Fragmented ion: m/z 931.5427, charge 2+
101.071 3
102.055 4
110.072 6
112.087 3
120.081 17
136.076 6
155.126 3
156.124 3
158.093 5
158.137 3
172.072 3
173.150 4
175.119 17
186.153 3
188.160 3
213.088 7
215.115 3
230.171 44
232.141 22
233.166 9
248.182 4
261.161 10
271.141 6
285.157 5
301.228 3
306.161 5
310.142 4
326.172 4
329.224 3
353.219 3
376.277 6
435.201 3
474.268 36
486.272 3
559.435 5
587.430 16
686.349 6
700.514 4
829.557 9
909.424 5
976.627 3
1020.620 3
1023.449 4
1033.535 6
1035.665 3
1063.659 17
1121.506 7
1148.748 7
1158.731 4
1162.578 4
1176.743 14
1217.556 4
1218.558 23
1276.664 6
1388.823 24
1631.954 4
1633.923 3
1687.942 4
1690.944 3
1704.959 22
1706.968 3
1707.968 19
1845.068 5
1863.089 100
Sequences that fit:
1. [TMT6plex]-K[TMT6plex]IEFSLPDLEGR: confident, 99%
Formula: C79[13C]8H142N18[15N]2O24; Monoisotopic mass: 1861.0715 Da; Explained intensity: 46%; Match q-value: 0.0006; Protein: 26S proteasome regulatory subunit 7 (PSMC2, P35998)
Labelled peaks: 102.055: imm E, 112.087: imm R-NH3, 120.081: imm F, 158.093: y1-NH3, 175.119: y1, 215.115: y2-NH3, 230.171: cleaved tag, 232.141: y2, 326.172: internal LPD, 474.268: y4, 559.435: a1, 587.430: b1, 686.349: y6, 700.514: b2, 829.557: b3, 976.627: b4, 1033.535: y9, 1035.665: a5, 1063.659: b5, 1148.748: a6, 1158.731: b6-H2O, 1162.578: y10, 1176.743: b6, 1388.823: b8

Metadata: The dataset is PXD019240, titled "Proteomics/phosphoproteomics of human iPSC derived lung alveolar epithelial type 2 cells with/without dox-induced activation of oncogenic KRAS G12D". Organism: Homo sapiens. Tryptic digestion, TMT 10-plex labelling of eight samples, pooling, basic reversed-phase HPLC into 12 fractions; each fraction analysed directly for proteome and after phosphopeptide enrichment; HCD on Q Exactive HF-X; MaxQuant/Andromeda peak lists. The sample: strain: iPSC line with NKX2-1 GFP and SFTPC tdTomato reporters; material: iPSC-derived alveolar epithelial type 2 cells; genotype: doxycycline-inducible KRAS G12D in AAVS1; extract: whole proteome; tmt mix: doxycycline vs vehicle. Digestion enzyme: trypsin. Measured on Q Exactive HF-X. Fragments with a clear isotope pattern were recalculated as singly charged ions.